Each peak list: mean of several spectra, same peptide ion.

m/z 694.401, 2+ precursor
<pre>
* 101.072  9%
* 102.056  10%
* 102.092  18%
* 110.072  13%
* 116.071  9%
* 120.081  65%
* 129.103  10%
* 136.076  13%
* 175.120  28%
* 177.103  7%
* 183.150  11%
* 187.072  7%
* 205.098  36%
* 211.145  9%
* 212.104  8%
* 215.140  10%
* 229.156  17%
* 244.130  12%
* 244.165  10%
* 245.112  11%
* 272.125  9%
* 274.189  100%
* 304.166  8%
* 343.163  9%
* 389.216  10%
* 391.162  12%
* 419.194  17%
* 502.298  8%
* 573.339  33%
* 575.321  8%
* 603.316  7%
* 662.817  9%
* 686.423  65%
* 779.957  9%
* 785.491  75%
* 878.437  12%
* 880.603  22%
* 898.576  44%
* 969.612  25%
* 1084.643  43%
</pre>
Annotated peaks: 120.081 is imm(F), 175.120 is y1, 177.103 is a2, 187.072 is internal DA, 205.098 is b2, 272.125 is internal GVD, 274.189 is y2, 304.166 is b3, 343.163 is internal GVDA, 389.216 is y3, 419.194 is b4, 502.298 is y4, 573.339 is y5, 575.321 is a6, 603.316 is b6, 686.423 is y6, 785.491 is y7, 898.576 is y8, 969.612 is y9, 1084.643 is y10
Suggested sequence: FGVDALVLALDVR
Match confidence: 99%
Other contenders: none found
PTMs: none | Molecular formula: C64H106N16O18 | Theoretical neutral mass: 1386.7871 Da | Matched intensity: 72% | Backbone bonds with an ion: 11 of 12 | Stretches of unproven order: F1-G2

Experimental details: The sample material stems from Escherichia coli. Fragmentation technique: HCD.